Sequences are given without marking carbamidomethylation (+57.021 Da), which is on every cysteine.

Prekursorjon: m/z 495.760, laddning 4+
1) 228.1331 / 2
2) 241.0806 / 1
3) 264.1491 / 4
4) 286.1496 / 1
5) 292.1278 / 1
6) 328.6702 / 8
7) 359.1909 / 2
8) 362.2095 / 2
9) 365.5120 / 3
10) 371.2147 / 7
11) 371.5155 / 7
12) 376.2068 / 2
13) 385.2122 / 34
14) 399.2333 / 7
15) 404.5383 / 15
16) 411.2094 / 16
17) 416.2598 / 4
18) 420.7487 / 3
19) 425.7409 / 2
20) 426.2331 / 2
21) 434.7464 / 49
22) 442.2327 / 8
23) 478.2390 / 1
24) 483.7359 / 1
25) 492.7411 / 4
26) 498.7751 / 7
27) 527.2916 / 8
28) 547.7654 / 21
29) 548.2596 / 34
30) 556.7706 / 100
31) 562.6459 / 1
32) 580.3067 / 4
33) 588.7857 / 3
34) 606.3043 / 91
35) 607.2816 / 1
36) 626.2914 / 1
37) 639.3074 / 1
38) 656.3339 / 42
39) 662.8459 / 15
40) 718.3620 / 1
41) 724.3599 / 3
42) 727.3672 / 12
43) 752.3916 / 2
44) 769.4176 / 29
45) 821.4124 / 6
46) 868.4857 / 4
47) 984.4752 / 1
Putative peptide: RELQELVQYPVEHPDK
Match probability: 99%
Calculated mass: 1979.0112 Da; Share of listed intensity explained: 96%; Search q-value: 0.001; Source protein: Transitional endoplasmic reticulum ATPase (Vcp, Q01853); Position in protein: 487-502; Protein's organism: Mus musculus; Order not fixed by the main ion series: R1-E2, V11-H13, P14-K16
Fragment assignments: 359.19 [y3], 724.36 [y6], 821.41 [y7], 411.21 [y7^2], 984.48 [y8], 492.74 [y8^2], 556.77 [y9^2], 371.52 [y9^3], 606.30 [y10^2], 404.54 [y10^3], 662.85 [y11^2], 442.23 [y11^3], 727.37 [y12^2], 286.15 [b2], 399.23 [b3], 527.29 [b4], 264.15 [b4^2], 656.33 [b5], 328.67 [b5^2], 769.42 [b6], 385.21 [b6^2], 868.49 [b7], 434.75 [b7^2], 498.78 [b8^2], 580.31 [b9^2], 478.24 [y4-H2O], 607.28 [y5-H2O], 483.74 [y8-H2O^2], 547.77 [y9-H2O^2], 548.26 [y9-NH3^2], 718.36 [y12-H2O^2], 639.31 [b5-NH3], 752.39 [b6-NH3], 376.21 [b6-H2O^2], 425.74 [b7-H2O^2], 426.23 [b7-NH3^2], 228.13 [internal-VQ], 292.13 [internal-QY]

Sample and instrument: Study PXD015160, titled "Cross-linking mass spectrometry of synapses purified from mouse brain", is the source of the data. Sample origin: Mus musculus. Conditions of this sample: material: hippocampal synaptosomes; treatment: DSSO cross-linking. Proteolysis was carried out with trypsin. Instrument: LTQ Orbitrap (fragmentation by CID).